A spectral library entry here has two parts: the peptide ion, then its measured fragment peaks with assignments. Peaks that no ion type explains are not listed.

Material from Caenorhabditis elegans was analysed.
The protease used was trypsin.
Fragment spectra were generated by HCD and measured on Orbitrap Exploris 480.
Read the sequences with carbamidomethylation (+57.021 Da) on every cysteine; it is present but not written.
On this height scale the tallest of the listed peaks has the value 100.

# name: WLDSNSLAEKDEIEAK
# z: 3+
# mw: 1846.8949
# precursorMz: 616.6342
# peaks
> 129.101(41) = y1-H2O
> 130.085(18) = y1-NH3
> 147.112(35) = y1
> 159.091(100) = imm W
> 202.081(7) = internal-SN
> 215.138(52) = internal-EI-CO
> 218.149(56) = y2
> 243.133(11) = internal-EI
> 272.174(73) = a2
> 300.170(9) = b2
> 329.180(10) = y3-H2O
> 347.191(10) = y3
> 404.140(10) = internal-DSNS
> 460.276(8) = y4
> 516.764(7) = y9 2+
> 589.318(7) = y5
> 610.957(18) = precursor-NH3 3+
> 673.847(9) = y12 2+
> 686.311(8) = b12-NH3 2+
> 704.344(18) = y6
> 717.358(23) = y13 2+
> 717.857(23) = y13 2+ 13C
> 766.363(10) = y14-NH3 2+
> 774.869(87) = y14 2+
> 831.409(54) = y15 2+
> 961.478(18) = y8
> 1032.512(38) = y9
> 1145.598(10) = y10
> 1232.618(6) = y11
$$$$
Assignment confidence: 90%

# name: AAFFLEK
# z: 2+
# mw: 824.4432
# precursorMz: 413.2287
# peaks
> 120.080(100) = imm F
> 129.102(16) = y1-H2O
> 130.086(14) = y1-NH3
> 143.081(27) = b2
> 147.112(18) = y1
> 258.143(17) = y2-H2O
> 267.148(11) = internal-FF-CO
> 276.154(22) = y2
> 295.143(21) = internal-FF
> 366.180(11) = internal-AFF
> 389.236(31) = y3
> 536.305(39) = y4
> 683.367(47) = y5
> 754.411(12) = y6
$$$$
Assignment confidence: 99%

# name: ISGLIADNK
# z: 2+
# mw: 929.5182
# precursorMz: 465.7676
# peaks
> 129.102(27) = y1-H2O
> 130.085(5) = y1-NH3
> 143.117(6) = internal-GL-CO
> 147.112(11) = y1
> 171.112(5) = internal-GL
> 173.128(45) = a2
> 183.112(4) = b2-H2O
> 199.179(28) = internal-LI-CO
> 201.122(36) = b2
> 227.174(7) = internal-LI
> 230.149(7) = a3
> 240.134(20) = b3-H2O
> 244.128(6) = y2-NH3
> 258.143(26) = b3
> 261.154(37) = y2
> 284.195(6) = internal-GLI
> 300.154(5) = internal-IAD
> 343.232(14) = a4
> 359.156(3) = y3-NH3
> 371.227(11) = b4
> 376.181(17) = y3
> 430.193(5) = y4-NH3
> 447.218(36) = y4
> 543.278(3) = y5-NH3
> 560.301(36) = y5
> 670.370(3) = b7
> 673.385(7) = y6
> 730.406(54) = y7
> 799.427(6) = y8-H2O
> 817.436(100) = y8
$$$$
Assignment confidence: 99%

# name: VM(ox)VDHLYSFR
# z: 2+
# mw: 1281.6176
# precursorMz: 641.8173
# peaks
> 120.080(72) = imm F
> 136.075(46) = imm Y
> 175.118(28) = y1
> 183.112(17) = b2-CH4SO
> 247.110(41) = b2
> 366.177(17) = internal-DHL
> 409.213(20) = y3
> 411.716(17) = y6 2+
> 469.229(14) = y7 2+
> 518.760(30) = y8 2+
> 560.280(43) = y9-CH4SO 2+
> 572.282(45) = y4
> 592.275(41) = y9 2+
> 609.813(100) = precursor-CH4SO 2+
> 685.366(41) = y5
> 822.420(45) = y6
> 937.447(45) = y7
> 1036.514(58) = y8
$$$$
Assignment confidence: 99%